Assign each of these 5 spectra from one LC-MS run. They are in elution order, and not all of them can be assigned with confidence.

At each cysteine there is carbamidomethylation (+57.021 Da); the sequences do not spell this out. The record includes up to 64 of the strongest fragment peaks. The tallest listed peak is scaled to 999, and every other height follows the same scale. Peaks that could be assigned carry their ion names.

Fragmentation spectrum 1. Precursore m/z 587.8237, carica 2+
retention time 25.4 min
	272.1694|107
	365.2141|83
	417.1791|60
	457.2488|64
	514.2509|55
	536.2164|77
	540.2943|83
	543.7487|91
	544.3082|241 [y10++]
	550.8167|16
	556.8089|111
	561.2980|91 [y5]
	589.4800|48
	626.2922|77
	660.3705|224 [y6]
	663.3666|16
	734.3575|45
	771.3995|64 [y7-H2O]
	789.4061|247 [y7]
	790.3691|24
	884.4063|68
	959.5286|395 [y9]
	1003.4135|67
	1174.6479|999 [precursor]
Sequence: SKGIEVDVTAR 0.99

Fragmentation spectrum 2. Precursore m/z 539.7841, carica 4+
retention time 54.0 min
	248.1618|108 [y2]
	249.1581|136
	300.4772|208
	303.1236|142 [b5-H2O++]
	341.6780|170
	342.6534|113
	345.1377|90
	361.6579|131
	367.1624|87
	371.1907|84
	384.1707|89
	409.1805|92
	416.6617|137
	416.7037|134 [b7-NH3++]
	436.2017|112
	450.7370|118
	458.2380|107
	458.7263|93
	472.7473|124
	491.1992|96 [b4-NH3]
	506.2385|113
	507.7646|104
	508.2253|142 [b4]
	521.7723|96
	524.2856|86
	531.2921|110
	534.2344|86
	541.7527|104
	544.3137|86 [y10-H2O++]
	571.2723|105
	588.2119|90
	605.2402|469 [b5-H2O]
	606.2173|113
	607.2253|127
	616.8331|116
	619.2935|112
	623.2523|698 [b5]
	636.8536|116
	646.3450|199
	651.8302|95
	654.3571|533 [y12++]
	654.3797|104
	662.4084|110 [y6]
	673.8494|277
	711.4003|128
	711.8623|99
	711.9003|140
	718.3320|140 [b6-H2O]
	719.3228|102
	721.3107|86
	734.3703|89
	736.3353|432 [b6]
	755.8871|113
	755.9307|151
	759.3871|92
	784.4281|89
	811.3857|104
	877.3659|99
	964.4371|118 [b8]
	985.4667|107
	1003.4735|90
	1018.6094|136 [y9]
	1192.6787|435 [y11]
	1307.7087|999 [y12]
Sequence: QHNQDLIN[Deamidated]SSKDLTVLTTK 0.90

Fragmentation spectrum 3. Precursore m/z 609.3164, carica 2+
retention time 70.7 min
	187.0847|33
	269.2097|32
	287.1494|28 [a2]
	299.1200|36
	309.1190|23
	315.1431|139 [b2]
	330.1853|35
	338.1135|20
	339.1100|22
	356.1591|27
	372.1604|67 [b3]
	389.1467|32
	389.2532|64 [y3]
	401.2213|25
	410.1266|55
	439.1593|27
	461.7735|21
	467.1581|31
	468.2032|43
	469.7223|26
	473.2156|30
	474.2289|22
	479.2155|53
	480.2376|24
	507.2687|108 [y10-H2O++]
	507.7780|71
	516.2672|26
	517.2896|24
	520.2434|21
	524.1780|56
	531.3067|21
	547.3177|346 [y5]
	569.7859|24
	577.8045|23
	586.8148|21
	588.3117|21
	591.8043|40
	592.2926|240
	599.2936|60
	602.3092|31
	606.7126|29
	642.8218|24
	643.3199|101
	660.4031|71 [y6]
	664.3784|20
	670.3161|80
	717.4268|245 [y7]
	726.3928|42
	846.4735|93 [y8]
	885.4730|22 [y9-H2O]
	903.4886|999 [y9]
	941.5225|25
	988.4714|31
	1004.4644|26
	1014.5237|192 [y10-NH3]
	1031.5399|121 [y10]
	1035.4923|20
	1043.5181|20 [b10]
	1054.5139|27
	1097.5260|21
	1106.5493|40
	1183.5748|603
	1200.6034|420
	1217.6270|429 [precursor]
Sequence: WQGEGLGTLTR 0.50; or WQGEGIGTLTR 0.50

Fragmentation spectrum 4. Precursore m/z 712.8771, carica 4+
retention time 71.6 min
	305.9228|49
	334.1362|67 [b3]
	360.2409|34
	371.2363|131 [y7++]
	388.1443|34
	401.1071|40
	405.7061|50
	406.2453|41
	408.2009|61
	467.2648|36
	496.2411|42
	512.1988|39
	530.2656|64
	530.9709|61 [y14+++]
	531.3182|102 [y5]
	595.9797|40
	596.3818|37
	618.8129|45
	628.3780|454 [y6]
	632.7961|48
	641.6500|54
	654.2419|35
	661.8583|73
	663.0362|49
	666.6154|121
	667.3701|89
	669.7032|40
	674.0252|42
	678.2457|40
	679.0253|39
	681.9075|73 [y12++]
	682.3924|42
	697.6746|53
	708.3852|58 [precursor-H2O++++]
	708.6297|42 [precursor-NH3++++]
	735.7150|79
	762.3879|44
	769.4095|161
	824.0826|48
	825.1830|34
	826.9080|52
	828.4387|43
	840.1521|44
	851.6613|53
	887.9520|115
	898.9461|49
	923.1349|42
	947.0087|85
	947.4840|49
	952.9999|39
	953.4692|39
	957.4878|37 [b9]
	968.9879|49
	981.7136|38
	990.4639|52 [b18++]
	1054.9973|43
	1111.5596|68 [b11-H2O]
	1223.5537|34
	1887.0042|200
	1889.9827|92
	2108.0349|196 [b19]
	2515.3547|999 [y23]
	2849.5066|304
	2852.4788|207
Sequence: ADFPIGDKLN[Deamidated]GEIDHIENKIPTAIAR 0.45; or ADFPIGDKLNGEIDHIEN[Deamidated]KIPTAIAR 0.35; or other 0.20

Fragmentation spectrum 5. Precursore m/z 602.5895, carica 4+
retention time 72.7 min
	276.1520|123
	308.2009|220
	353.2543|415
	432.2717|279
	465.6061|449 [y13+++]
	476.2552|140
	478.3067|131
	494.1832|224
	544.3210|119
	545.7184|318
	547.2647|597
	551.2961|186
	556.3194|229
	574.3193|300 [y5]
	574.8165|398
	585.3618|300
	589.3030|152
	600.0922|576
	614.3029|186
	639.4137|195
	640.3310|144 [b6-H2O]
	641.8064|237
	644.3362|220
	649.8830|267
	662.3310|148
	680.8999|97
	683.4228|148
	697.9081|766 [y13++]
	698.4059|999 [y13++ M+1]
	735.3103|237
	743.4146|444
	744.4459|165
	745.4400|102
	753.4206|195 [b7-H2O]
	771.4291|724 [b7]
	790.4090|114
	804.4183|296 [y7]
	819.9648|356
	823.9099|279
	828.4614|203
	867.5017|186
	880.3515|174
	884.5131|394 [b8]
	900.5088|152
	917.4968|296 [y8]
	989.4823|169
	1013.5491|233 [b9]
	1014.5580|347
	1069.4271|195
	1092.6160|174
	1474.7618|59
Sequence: KITEADLIEPPIGIITEN[Deamidated]GVRK 0.50; or KITEADLIEPPIGLITEN[Deamidated]GVRK 0.15; or other 0.35

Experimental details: The sample was prepared from Flavobacterium johnsoniae. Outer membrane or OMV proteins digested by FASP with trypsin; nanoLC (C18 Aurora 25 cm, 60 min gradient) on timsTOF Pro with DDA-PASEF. Recorded for this sample: medium: CYE medium. Digestion enzyme: trypsin. Spectrometer: timsTOF Pro.